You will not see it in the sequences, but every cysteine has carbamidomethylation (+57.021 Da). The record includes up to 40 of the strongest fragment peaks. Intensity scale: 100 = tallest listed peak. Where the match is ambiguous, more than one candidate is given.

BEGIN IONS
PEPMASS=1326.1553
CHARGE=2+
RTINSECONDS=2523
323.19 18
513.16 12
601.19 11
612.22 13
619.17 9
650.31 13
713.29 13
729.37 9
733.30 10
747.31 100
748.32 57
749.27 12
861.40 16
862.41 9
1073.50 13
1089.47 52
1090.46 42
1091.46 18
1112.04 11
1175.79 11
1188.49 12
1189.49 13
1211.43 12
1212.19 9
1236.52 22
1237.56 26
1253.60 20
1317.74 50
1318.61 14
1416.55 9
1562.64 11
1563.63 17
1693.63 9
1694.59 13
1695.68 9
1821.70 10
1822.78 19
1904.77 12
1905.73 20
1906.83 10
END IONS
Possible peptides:
* TEAGATVTVKDDQVFPMNPPKYDK, 0.80
* TEGGATLTVKDDQVFPMNPPKYDK, 0.15
Precursor neutral mass: 2650.296 Da
Peak labels for the leading candidate:
m/z 650.31: y5
m/z 747.31: y6
m/z 861.40: y7
m/z 1089.47: y9
m/z 1236.52: y10
m/z 1693.63: y14
m/z 1821.70: y15
m/z 1112.04: y19++
m/z 1175.79: y21++
m/z 1073.50: b11
m/z 1188.49: b12
m/z 1562.64: b15
m/z 1904.77: b18
m/z 729.37: y6-H2O
m/z 513.16: b6-H2O
m/z 612.22: b7-H2O
m/z 713.29: b8-H2O
m/z 748.32: y6 iso1
m/z 862.41: y7 iso1
m/z 1090.46: y9 iso1

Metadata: Sampled organism(s): Homo sapiens. Sample conditions: material: skeletal muscle biopsy; clinical group: healthy (no neuromuscular disorder); extract: whole tissue protein lysate, tryptic digest. The protease here was trypsin. Mass spectrometer Orbitrap Fusion Lumos, fragmentation HCD. Fragment m/z values are accurate only to about 0.5.